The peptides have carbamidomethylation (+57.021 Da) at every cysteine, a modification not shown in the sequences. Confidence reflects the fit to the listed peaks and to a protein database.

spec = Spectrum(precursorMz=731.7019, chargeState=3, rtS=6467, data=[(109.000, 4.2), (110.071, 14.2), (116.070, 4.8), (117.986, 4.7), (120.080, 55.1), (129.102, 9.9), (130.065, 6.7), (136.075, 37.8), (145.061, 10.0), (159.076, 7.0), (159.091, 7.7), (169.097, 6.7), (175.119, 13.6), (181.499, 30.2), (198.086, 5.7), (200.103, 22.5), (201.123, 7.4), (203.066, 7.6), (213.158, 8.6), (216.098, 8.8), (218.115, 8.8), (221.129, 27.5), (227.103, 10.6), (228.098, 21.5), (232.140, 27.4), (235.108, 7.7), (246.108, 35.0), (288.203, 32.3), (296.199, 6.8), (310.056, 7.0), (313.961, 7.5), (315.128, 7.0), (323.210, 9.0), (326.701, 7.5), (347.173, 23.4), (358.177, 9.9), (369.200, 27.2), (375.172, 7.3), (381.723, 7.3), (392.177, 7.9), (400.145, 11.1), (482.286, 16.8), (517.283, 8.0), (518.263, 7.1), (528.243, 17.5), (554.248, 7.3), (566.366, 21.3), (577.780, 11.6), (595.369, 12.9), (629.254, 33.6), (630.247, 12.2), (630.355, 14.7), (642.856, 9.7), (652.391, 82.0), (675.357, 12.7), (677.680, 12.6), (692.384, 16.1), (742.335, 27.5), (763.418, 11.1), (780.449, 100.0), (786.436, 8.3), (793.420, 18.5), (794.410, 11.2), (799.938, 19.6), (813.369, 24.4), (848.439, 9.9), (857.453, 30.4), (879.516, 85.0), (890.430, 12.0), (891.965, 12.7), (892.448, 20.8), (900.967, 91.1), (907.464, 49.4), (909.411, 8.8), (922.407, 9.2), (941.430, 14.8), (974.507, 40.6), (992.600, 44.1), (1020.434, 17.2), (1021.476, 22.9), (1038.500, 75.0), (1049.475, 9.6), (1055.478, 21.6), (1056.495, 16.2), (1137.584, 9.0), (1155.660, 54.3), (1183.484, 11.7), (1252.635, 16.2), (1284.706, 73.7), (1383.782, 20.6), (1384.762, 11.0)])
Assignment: SGTFSDSQVEYLVQGLLHGR, probability 99%
Chemical formula: C96H149N27O32 | Calculated monoisotopic mass: 2192.0862 Da | Mass error: -1.1 ppm | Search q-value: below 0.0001 | Measured neutral mass: 2192.084 Da | Residues the ladder does not order: S1-G2, S7-Q8
Annotation: 110.07 -> immonium H; 120.08 -> immonium F; 136.08 -> immonium Y; 145.06 -> b2; 159.08 -> GT internal; 175.12 -> y1; 198.09 -> SQ-18 internal; 203.07 -> SD internal; 216.10 -> SQ internal; 218.12 -> a3; 228.10 -> b3-18; 232.14 -> y2; 235.11 -> FS internal; 246.11 -> b3; 326.70 -> y6^2; 369.20 -> y3; 375.17 -> b4-18; 482.29 -> y4; 595.37 -> y5; 642.86 -> y11^2; 652.39 -> y6; 692.38 -> y12^2; 763.42 -> y7-17; 780.45 -> y7; 799.94 -> y14^2; 848.44 -> y15-18^2; 857.45 -> y15^2; 879.52 -> y8; 891.97 -> y16-18^2; 892.45 -> y16-17^2; 900.97 -> y16^2; 974.51 -> y17^2; 992.60 -> y9; 1020.43 -> b10-18; 1155.66 -> y10; 1183.48 -> b11-18; 1284.71 -> y11; 1383.78 -> y12

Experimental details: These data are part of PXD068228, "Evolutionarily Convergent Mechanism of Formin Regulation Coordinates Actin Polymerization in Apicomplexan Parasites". Sample origin: Toxoplasma gondii ME49. Sample conditions: strain: ME49; extract: in-gel tryptic digest. Proteolytic enzyme: trypsin. Acquired on Orbitrap Eclipse.